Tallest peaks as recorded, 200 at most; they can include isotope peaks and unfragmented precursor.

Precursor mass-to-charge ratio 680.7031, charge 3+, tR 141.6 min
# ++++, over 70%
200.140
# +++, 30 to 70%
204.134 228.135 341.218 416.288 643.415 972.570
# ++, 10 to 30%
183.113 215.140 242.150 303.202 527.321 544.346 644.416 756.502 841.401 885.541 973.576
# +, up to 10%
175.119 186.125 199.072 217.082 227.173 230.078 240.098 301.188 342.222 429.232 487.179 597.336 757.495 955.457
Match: NILQQEDNLSEIVQLVGK
How sure: 99%
Molecular formula: C88H150N24O31
Monoisotopic mass: 2039.0899 Da
Share of listed intensity explained: 91%
Cleavages seen: 13 of 17
Observed mass: 2039.087 Da
Identified fragments: 204.134 (y(2)+), 303.202 (y(3)+), 416.288 (y(4)+), 544.346 (y(5)+), 643.415 (y(6)+), 756.502 (y(7)+), 885.541 (y(8)+), 972.570 (y(9)+), 228.135 (b(2)+), 341.218 (b(3)+), 597.336 (b(5)+), 841.401 (b(7)+), 955.457 (b(8)+), 186.125 (y(2)-H2O+), 527.321 (y(5)-NH3+), 200.140 (a(2)+), 199.072 (internal-SE-H2O), 217.082 (internal-SE), 230.078 (internal-DN), 242.150 (internal-LQ), 429.232 (internal-SEIV), 487.179 (internal-QEDN), 342.222 (b(3)+ iso1), 644.416 (y(6)+ iso1), 973.576 (y(9)+ iso1)

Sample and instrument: Protease used: trypsin. Data acquired on Q Exactive.